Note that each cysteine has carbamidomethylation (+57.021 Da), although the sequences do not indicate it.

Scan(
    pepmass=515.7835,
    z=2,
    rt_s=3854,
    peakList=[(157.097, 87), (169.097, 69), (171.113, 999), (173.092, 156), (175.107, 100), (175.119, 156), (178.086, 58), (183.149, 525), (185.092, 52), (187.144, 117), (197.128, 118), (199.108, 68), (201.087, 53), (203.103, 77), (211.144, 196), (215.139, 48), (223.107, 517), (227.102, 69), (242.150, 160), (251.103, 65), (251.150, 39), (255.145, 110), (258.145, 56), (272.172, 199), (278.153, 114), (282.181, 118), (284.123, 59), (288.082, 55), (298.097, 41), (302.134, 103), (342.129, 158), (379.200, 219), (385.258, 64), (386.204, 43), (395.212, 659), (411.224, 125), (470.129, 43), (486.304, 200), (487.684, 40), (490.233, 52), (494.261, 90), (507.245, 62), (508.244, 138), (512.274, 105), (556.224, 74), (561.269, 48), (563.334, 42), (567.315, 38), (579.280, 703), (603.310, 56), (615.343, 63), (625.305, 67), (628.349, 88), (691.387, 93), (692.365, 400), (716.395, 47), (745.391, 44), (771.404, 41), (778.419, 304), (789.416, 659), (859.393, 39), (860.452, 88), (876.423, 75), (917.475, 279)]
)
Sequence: LGAPIAETMK
Match probability: 0.99
Other candidates: none close
Modified residues: none | Mass error: -0.4 ppm | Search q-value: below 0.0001 | From protein: Type I phosphodiesterase/nucleotide pyrophosphatase family protein (SPO3000, Q5LP50) | Organism: Ruegeria pomeroyi
Peak identities:
  278.153 y2 +MK
  379.200 y3 +T
  508.244 y4 +E
  579.280 y5 +A
  692.365 y6 +I
  789.416 y7 +P
  395.212 y7^2
  860.452 y8 +A
  917.475 y9 +G
  171.113 b2 +LG
  242.150 b3 +A
  490.233 y4-18
  561.269 y5-18
  771.404 y7-18
  386.204 y7-18^2
  169.097 int AP
  173.092 int AE-28
  183.149 int PI-28
  201.087 int AE
  211.144 int PI
  282.181 int API
  284.123 int AET-18
  302.134 int AET
  411.224 int PIAE
  512.274 int PIAET

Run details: The study covers Alteromonas macleodii and Ruegeria pomeroyi DSS-3. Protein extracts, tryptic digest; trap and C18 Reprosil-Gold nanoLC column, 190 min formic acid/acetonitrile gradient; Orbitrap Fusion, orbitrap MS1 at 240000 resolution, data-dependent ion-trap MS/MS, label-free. Peptides were produced with trypsin as the protease. Measured on Orbitrap Fusion.